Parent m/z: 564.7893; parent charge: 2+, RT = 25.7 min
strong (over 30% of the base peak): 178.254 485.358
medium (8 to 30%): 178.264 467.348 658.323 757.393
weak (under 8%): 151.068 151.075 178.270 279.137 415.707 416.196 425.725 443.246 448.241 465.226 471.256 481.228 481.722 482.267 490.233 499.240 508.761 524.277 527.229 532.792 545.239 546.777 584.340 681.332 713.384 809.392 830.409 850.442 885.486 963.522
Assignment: NEKVIEHIM(+15.99) 99%
Modifications: oxidation on M9 | Molecular formula: C48H81N13O16S | Mass error: -0.4 ppm | Matched intensity: 21% | Backbone bonds with an ion: 7 of 8 | Species: Homo sapiens
Annotation: 658.323 y5, 757.393 y6, 532.792 prec-CH4SO++, 443.246 y7++, 850.442 b7, 885.486 y7, 963.522 b8, 471.256 b4, 416.196 y3, 545.239 y4, 279.137 y2, 584.340 b5, 425.725 b7++, 527.229 y4-H2O, 482.267 b8++, 713.384 b6

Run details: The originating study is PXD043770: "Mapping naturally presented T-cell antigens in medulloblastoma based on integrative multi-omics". Taxonomy: Homo sapiens. Sample conditions: material: brain tumor tissue; clinical group: medulloblastoma; extract: HLA class I immunoprecipitation (W6/32). A protease was not used on the sample before the peptides were measured. Spectra were recorded on Orbitrap Fusion Lumos using CID fragmentation.